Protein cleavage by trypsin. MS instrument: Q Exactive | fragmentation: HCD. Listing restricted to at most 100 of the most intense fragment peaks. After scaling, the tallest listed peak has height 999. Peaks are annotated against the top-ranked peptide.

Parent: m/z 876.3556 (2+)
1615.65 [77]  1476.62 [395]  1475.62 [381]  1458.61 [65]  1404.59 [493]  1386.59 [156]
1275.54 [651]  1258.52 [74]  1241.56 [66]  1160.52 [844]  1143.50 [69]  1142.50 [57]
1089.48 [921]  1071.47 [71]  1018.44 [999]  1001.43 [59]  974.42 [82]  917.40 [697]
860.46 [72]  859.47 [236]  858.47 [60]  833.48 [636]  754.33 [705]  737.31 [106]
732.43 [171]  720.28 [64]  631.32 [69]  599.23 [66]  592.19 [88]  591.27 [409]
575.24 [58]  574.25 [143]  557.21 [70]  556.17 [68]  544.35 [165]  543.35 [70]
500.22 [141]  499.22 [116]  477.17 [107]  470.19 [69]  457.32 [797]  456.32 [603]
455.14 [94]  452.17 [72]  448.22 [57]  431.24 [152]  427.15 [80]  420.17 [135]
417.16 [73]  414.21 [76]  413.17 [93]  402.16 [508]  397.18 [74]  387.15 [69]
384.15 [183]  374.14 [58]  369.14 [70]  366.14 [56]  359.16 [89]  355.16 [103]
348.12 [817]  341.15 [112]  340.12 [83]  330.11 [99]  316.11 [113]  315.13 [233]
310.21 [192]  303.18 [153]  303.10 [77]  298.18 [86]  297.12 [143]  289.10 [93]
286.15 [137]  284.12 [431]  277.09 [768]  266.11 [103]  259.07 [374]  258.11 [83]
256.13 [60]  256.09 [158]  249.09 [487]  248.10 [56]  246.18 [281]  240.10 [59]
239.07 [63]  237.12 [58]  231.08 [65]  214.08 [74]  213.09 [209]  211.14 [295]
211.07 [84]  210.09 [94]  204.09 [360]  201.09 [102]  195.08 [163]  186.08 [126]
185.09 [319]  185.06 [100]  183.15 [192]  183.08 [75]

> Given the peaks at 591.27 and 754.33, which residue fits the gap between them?
Gap of 163.06 observed, consistent with residue mass 163.06 for tyrosine (Y).

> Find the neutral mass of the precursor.
1750.697 Da, which is the difference m/z − 1.00728 multiplied by 2.

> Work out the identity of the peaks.
303.18 y2 +QR
431.24 y3 +Q
591.27 y4 +C[Carbamidomethyl]
754.33 y5 +Y
917.40 y6 +Y
1018.44 y7 +T
1089.48 y8 +A
1160.52 y9 +A
1275.54 y10 +D
1404.59 y11 +E
1475.62 y12 +A
277.09 b2 +M[Oxidation]E
348.12 b3 +A
477.17 b4 +E
592.19 b5 +D
286.15 y2-NH3
414.21 y3-NH3
737.31 y5-NH3
1071.47 y8-H2O
1142.50 y9-H2O
1258.52 y10-NH3
213.09 b2-CH4SO
259.07 b2-H2O
284.12 b3-CH4SO
330.11 b3-H2O
413.17 b4-CH4SO
599.23 b6-CH4SO
249.09 a2
183.08 int EA-H2O
201.09 int EA
258.11 int DAA
289.10 int C[Carbamidomethyl]Q
316.11 int AED
359.16 int DAAT
387.15 int AEDA
417.16 int C[Carbamidomethyl]QQ
499.22 int ATYY
1143.50 y9-H2O 13C
1476.62 y12 13C

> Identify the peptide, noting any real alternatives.
1) M[Oxidation]EAEDAATYYC[Carbamidomethyl]QQR, 99%

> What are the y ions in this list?
y2, y3, y4, y5, y6, y7, y8, y9, y10, y11 and y12.

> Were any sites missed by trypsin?
No site was missed.

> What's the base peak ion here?
mz=1018.44; ion=y7; description=the last 7 residues (TYYCQQR), charge 1+